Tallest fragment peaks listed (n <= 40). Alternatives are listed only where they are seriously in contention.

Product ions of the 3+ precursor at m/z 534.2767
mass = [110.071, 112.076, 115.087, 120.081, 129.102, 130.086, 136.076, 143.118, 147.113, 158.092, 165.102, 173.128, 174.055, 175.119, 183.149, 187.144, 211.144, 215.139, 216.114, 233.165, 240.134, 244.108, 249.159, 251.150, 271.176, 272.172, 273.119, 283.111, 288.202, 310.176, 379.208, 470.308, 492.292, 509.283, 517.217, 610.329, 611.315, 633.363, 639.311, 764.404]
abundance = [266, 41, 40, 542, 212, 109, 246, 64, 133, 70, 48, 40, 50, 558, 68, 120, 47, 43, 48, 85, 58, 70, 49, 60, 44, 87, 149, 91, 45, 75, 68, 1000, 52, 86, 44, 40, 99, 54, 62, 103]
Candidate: FIHGKDVFEAFYK
Match confidence: 0.60
Also possible: none in contention
Measured neutral mass: 1599.808 Da
Matched peaks:
ion	m/z
Imm-H	110.071
Imm-F	120.081
y1-18	129.102
y1-17	130.086
Imm-Y	136.076
y1	147.113
a2	233.165
y2	310.176
y5-18	639.311

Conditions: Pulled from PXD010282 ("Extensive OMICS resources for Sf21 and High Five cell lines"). Organisms in this study: Spodoptera frugiperda and Trichoplusia ni. The sample: strain: Sf21; material: cells; extract: tryptic peptides, high pH reversed-phase prefractionated; method: MaxQuant Andromeda peak list, HCD FTMS. The protease here was trypsin. The software merged each recognised isotope cluster into one peak at charge 1.